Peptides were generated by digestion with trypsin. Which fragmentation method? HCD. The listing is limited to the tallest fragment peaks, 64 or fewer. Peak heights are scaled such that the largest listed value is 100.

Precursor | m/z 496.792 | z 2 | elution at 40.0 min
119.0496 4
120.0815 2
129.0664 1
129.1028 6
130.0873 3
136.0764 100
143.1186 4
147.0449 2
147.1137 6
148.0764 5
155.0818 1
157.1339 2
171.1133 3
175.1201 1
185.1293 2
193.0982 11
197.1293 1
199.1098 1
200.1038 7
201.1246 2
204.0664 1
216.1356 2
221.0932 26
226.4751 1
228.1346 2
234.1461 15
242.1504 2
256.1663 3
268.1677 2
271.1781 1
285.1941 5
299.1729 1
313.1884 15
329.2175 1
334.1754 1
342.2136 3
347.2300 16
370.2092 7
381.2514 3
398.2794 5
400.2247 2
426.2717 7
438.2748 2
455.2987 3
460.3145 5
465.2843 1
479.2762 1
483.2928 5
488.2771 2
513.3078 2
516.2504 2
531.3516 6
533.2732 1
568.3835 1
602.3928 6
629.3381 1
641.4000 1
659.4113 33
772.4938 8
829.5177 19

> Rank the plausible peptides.
1) YGLGAAILSK (prob. 99%)

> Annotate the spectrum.
int GA: 129.0664
y1-H2O: 129.1028
y1-NH3: 130.0873
imm. Y: 136.0764
int GL-CO: 143.1186
y1: 147.1137
int AI-CO: 157.1339
int GL: 171.1133
int AI: 185.1293
a2: 193.0982
int GAA: 200.1038
int LS: 201.1246
y2-H2O: 216.1356
b2: 221.0932
int GLG: 228.1346
y2: 234.1461
int LGA: 242.1504
int AAI: 256.1663
int GLGA: 299.1729
int LGAA: 313.1884
y3-H2O: 329.2175
b3: 334.1754
y3: 347.2300
y4: 460.3145
parent-NH3++: 488.2771
y5: 531.3516
b6: 533.2732
y6: 602.3928
y7-H2O: 641.4000
y7: 659.4113
y8: 772.4938
y9: 829.5177

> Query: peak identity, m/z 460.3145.
At m/z 460.3145 the ion is y4, which denotes the last 4 residues (ILSK), charge 1+.